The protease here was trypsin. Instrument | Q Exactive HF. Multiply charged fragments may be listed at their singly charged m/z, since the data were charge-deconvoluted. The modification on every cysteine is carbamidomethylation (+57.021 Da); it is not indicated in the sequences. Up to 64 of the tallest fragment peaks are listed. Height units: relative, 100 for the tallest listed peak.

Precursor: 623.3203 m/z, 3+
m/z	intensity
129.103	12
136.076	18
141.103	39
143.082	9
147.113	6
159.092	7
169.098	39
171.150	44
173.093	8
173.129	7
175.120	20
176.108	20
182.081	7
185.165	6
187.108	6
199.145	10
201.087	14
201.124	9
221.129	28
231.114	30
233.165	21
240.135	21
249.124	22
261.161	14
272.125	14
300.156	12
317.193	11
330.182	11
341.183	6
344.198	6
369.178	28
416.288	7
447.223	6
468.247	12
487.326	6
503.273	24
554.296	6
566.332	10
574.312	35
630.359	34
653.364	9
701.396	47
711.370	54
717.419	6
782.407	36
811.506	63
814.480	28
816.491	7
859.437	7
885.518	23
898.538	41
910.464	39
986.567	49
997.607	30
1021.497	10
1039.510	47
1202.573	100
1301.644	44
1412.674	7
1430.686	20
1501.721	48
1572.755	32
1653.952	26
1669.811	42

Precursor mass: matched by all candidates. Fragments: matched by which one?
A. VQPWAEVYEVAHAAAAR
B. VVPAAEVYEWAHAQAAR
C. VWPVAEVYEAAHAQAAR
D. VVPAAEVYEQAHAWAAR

Select D (VVPAAEVYEQAHAWAAR).

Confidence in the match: 99%
Matched peaks:
- 175.120: y1
- 317.193: y3
- 503.273: y4
- 574.312: y5
- 711.370: y6
- 782.407: y7
- 910.464: y8
- 1039.510: y9
- 1202.573: y10
- 1301.644: y11
- 1430.686: y12
- 1501.721: y13
- 1572.755: y14
- 1669.811: y15
- 199.145: b2
- 447.223: y8-NH3^2
- 1021.497: y9-H2O
- 1412.674: y12-H2O
- 171.150: a2
- 141.103: internal PA-CO
- 143.082: internal AA
- 169.098: internal PA
- 173.093: internal AE-CO
- 201.087: internal AE
- 240.135: internal PAA
- 272.125: internal AAE
- 300.156: internal AEV
- 369.178: internal PAAE
- 468.247: internal PAAEV
- 136.076: imm. Y
- 159.092: imm. W